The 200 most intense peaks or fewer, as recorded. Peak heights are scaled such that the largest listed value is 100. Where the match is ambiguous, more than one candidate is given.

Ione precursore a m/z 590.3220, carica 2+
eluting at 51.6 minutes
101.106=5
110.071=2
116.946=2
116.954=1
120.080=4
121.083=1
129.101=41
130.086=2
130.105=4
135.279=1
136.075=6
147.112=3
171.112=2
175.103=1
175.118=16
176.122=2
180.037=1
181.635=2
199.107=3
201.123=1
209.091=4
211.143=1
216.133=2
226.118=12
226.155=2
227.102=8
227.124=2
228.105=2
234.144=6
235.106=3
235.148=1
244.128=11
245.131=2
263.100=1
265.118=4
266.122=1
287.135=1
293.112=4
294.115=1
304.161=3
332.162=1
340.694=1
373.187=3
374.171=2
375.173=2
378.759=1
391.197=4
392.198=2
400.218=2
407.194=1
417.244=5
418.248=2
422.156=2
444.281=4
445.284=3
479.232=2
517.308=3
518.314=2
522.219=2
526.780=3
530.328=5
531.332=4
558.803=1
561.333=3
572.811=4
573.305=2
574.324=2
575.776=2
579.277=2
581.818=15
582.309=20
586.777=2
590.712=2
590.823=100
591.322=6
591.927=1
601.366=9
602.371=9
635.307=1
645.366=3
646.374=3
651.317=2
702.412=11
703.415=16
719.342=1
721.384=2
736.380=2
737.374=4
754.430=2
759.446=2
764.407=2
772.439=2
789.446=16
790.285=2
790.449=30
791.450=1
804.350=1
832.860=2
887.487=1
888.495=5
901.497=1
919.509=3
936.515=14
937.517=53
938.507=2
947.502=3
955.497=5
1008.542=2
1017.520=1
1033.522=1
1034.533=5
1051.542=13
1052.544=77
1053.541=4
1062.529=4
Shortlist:
1. KDFSTAILER (very strong, 99%)
Modified residues: none
Molecular formula: C52H86N14O17
Precursor error: -0.1 ppm
Explained intensity: 22%
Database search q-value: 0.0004
Measured neutral mass: 1178.629 Da
Order not fixed by the main ion series: none
Ion assignments:
y1: 175.118
y7: 789.446
y8: 936.515
y9: 1051.542
b2-H2O: 226.118
b2: 244.128
y6: 702.412
y5: 601.366
b2-NH3: 227.102
y4: 530.328
a1: 101.106
y3: 417.244
b3: 391.197
imm(F): 120.080
b3-H2O: 373.187
y2: 304.161
y3-NH3: 400.218
y3 isotope: 418.248
b3 isotope: 392.198
a2: 216.133
b2 isotope: 245.131
y1 isotope: 176.122
b2-NH3 isotope: 228.105
b3-NH3: 374.171
b5: 579.277
y2-NH3: 287.135
y9-H2O: 1033.522
internal FSTA: 407.194

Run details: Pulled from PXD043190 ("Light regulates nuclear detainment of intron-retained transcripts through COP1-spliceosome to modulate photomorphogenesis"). The biological source of the sample is Arabidopsis thaliana. Sample conditions: genotype: DCS3 overexpression (HA tag); treatment: immunoprecipitation bait DCS3 (HA tag). The peptides result from digestion with trypsin. Measured on Orbitrap Fusion (HCD).